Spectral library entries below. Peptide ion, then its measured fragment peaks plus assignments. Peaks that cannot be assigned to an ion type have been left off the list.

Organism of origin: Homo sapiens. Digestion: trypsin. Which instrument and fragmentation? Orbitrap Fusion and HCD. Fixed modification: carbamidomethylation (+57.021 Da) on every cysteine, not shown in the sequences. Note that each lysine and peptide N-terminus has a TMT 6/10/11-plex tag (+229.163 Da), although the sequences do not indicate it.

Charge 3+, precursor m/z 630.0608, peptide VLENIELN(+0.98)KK
230.169	100 "intact tag"
367.269	71 "y2++"
376.274	48 "y1"
329.237	28 "b1"
301.242	22 "a1"
685.409	22 "b4"
1155.646	21 "b8"
424.783	17 "y3++"
927.523	17 "b6"
571.364	14 "b3"
733.535	12 "y2"
848.562	11 "y3"
798.490	11 "b5"
442.321	11 "b2"
780.479	10 "y9++"
481.323	9 "y4++"
ID confidence: 99%

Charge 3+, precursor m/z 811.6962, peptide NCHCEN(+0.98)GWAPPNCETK
537.779	100 "y7++"
977.490	54 "y6"
1074.550	43 "y7"
477.322	35 "y2"
489.248	34 "y6++"
551.714	33 "b7++"
641.300	33 "b3"
766.396	32 "y4"
1045.396	28 "b6"
880.438	25 "y5"
230.170	25 "intact tag"
159.091	23 "Imm-W"
465.690	23 "b5++"
376.274	23 "y1"
930.374	22 "b5"
1260.501	21 "a8"
606.365	20 "y3"
1102.417	20 "b7"
1288.496	18 "b8"
401.169	17 "b4++"
523.202	17 "b6++"
504.243	17 "b2"
212.102	15 "int(PN)"
613.312	11 "a3"
680.271	10 "b9++"
801.331	10 "b4"
1359.545	10 "b9"
133.042	10 "Imm-C(cam)"
1331.542	9 "a9"
344.213	9 "b1"
529.266	8 "y7-NH3++"
902.381	7 "a5"
863.415	7 "y5-NH3"
ID confidence: 99%